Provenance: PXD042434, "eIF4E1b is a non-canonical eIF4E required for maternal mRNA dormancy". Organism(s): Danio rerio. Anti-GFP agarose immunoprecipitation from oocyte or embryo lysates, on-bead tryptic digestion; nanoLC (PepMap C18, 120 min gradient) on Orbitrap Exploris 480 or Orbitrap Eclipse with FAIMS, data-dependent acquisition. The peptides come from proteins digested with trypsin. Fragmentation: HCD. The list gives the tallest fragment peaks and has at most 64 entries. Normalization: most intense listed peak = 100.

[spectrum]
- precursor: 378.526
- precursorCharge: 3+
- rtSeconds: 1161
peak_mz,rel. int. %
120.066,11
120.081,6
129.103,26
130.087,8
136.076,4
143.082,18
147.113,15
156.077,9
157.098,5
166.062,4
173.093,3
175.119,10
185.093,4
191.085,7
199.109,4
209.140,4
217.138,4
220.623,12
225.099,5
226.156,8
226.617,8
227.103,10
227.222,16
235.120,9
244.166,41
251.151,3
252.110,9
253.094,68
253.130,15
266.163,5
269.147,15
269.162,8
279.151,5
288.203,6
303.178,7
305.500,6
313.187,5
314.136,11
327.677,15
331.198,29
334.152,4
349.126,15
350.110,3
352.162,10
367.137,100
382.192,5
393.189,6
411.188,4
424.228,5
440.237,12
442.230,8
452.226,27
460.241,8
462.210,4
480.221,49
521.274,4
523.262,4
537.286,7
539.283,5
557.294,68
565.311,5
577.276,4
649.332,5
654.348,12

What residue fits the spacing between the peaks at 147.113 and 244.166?
Taking the difference yields 97.053, in agreement with proline (P), residue mass 97.053.

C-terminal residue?
K = lysine.

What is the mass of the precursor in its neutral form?
The neutral mass is 1132.556 Da, from (m/z − 1.00728) × 3.

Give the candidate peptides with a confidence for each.
DHNIPPESPK [very high]

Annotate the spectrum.
129.103 -> y1-H2O, 130.087 -> y1-NH3, 147.113 -> y1, 157.098 -> y3-H2O++, 185.093 -> int. SP, 199.109 -> int. PE-CO, 225.099 -> a2, 226.156 -> y2-H2O, 227.103 -> int. PE, 244.166 -> y2, 252.110 -> int. HN, 253.094 -> b2, 279.151 -> y5++, 313.187 -> y3-H2O, 314.136 -> int. PES, 327.677 -> y6++, 331.198 -> y3, 349.126 -> b3-H2O, 350.110 -> b3-NH3, 367.137 -> b3, 411.188 -> int. PPES, 442.230 -> y4-H2O, 452.226 -> a4, 460.241 -> y4, 462.210 -> b4-H2O, 480.221 -> b4, 539.283 -> y5-H2O, 557.294 -> y5, 577.276 -> b5, 654.348 -> y6

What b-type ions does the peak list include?
b2, b3, b4 and b5.

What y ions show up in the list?
y1, y2, y3, y4, y5 and y6.

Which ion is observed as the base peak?
m/z: 367.137 | Ion: b3 | Description: the first 3 residues (DHN), charge 1+